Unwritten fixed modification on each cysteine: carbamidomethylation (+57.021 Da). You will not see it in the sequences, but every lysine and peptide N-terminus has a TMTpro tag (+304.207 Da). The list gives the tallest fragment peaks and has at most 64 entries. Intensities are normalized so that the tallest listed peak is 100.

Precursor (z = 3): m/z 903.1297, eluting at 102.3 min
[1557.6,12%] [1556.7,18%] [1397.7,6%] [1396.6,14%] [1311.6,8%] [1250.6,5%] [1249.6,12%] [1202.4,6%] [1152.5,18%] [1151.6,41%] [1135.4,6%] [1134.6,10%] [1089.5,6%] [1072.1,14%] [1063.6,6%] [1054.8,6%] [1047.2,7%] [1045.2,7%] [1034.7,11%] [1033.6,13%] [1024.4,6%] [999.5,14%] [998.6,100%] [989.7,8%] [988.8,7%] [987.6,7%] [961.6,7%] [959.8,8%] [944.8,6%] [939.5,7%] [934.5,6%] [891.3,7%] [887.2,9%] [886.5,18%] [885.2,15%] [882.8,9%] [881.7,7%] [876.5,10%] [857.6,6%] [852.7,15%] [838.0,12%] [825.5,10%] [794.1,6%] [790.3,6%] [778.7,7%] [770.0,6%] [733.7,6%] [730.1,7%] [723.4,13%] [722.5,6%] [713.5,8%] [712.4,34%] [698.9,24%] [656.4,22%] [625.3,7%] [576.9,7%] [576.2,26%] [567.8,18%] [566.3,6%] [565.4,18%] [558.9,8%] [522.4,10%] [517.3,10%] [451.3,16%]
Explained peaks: y(1) = 451.3; b(6)^2+ = 517.3; y(2) = 565.4; y(2) 13C = 566.3; y(7)^2+ = 576.2; b(8)^2+ = 625.3; y(8)^2+ = 656.4; b(9)^2+ = 698.9; y(3) = 712.4; y(3) 13C = 713.5; b(4) = 723.4; y(9)^2+ = 730.1; b(10)-18^2+ = 770.0; y(4) = 825.5; y(11)^2+ = 838.0; b(12)^2+ = 885.2; b(5) = 886.5; y(5) = 939.5; b(14)^2+ = 998.6; b(6) = 1033.6; b(15)^2+ = 1072.1; b(7) = 1134.6; b(7) 13C = 1135.4; y(7) = 1151.6; y(7) 13C = 1152.5; b(8) = 1249.6; b(8) 13C = 1250.6; y(8) = 1311.6; b(9) = 1396.6; b(9) 13C = 1397.7; b(10) = 1556.7; b(10) 13C = 1557.6
Best match: AAYIYFTDFCPDNLFNK
How sure: almost certain, 99%
PTMs: only the fixed ones
Calculated monoisotopic mass: 2706.3649 Da
Mass error: +0.9 ppm
Bond coverage: 12 of 16
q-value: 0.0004
Taxon: Homo sapiens
Order not fixed by the main ion series: A1-I4, P11-D12

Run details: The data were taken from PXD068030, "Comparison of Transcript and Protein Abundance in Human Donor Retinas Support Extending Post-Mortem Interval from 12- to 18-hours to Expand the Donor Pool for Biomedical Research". The sample analysed here came from Homo sapiens. Enzymatic digestion was performed using trypsin. Fragmentation was carried out by CID, with Orbitrap Eclipse as the instrument. Fragment masses are of low resolution, good to about 0.5 m/z.